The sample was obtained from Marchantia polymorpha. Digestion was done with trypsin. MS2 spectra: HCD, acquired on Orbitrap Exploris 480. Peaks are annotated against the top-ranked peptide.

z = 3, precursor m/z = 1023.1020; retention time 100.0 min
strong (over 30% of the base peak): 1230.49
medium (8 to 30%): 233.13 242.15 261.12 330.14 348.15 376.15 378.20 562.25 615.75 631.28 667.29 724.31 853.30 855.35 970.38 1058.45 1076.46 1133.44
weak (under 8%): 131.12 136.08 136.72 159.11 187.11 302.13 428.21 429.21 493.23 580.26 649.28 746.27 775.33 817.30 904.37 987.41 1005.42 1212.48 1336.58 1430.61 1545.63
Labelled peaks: {"y4": 378.20, "y5": 493.23, "y6": 580.26, "y7": 667.29, "y8": 724.31, "y9": 855.35, "y10": 970.38, "y11": 1133.44, "y12": 1230.49, "y12(2+)": 615.75, "y14": 1430.61, "y15": 1545.63, "b2": 242.15, "b4": 428.21, "b7": 775.33, "b8": 904.37, "b9": 1005.42, "b10": 1076.46, "b12": 1336.58, "y2-NH3": 187.11, "y6-H2O": 562.25, "y7-H2O": 649.28, "y12-H2O": 1212.48, "b9-H2O": 987.41, "b10-H2O": 1058.45, "internal-PY-CO": 233.13, "internal-PY": 261.12, "internal-ETA": 302.13, "internal-PYS-H2O": 330.14, "internal-PYS": 348.15, "internal-PYD": 376.15, "imm. Y": 136.08}
Putative peptide: IQADMTDETAPYSVDSLPYDMGSSDSSGK
Estimated confidence: firm, 99%
Modifications: none
Monoisotopic mass: 3066.2958 Da
Share of listed intensity explained: 90%
Backbone bonds with an ion: 18 of 28
Species: Marchantia polymorpha
Neutral mass: 3066.284 Da